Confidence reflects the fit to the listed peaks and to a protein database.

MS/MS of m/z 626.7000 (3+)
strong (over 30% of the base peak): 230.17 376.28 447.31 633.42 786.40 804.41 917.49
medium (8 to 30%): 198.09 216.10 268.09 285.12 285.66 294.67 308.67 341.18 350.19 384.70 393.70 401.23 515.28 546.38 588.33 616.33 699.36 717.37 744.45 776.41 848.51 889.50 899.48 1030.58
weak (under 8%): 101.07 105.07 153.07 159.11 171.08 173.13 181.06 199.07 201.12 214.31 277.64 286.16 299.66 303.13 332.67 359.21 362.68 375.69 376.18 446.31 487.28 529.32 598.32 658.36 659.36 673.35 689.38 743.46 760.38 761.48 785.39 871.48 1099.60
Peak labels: 376.28: y1+; 447.31: y2+; 546.38: y3+; 633.42: y4+; 761.48: y5+; 848.51: y6+; 401.23: b2+; 515.28: b3+; 616.33: b4+; 717.37: b5+; 804.41: b6+; 917.49: b7+; 1030.58: b8+; 743.46: y5-H2O+; 744.45: y5-NH3+; 598.32: b4-H2O+; 699.36: b5-H2O+; 786.40: b6-H2O+; 899.48: b7-H2O+; 1099.60: b9-H2O+; 487.28: a3+; 588.33: a4+; 689.38: a5+; 776.41: a6+; 889.50: a7+; 173.13: int. SL-CO; 198.09: int. NT-H2O; 201.12: int. SL; 216.10: int. NT; 285.12: int. SQS-H2O; 303.13: int. SQS; 101.07: immonium Q; 230.17: tag ion
Proposed sequence: (tmt)-GNNTTSLLSQSVAK(tmt)
Probability: 0.99
Mods: a TMT 6/10/11-plex tag on the N-terminus and a TMT 6/10/11-plex tag on K14 | Explained intensity: 76% | Backbone bonds with an ion: 12 of 13 | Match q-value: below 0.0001 | Neutral mass: 1877.078 Da | Residues whose order the peaks leave open: G1-N2

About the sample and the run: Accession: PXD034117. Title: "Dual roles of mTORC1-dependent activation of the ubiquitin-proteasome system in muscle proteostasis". The origin of the sample is Mus musculus. Sample details: material: skeletal muscle. The sample was digested using trypsin. Spectra from Q Exactive HF.